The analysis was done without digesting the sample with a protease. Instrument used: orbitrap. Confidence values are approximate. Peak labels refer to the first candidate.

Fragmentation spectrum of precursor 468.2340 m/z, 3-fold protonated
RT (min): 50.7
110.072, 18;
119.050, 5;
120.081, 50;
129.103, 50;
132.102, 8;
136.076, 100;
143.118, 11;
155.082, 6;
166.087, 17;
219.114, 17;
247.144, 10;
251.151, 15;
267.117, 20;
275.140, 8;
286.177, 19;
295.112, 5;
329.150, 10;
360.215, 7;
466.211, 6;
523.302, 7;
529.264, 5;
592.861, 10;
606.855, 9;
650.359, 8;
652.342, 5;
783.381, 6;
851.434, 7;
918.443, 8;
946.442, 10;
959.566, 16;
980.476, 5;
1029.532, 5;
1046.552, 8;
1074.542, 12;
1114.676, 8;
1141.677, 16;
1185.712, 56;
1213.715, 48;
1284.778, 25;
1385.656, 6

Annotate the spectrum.
166.087 -> y1; 329.150 -> y2; 466.211 -> y3; 851.434 -> y7; 980.476 -> y8; 1074.542 -> b9; 275.140 -> b2-NH3; 529.264 -> b9-NH3++; 1046.552 -> a9; 110.072 -> H immonium; 120.081 -> F immonium; 136.076 -> Y immonium

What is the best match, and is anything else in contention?
KYMEGSKLHYF - 99%

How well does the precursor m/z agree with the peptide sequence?
The deviation from the calculated m/z of 468.2323 is +3.6 ppm.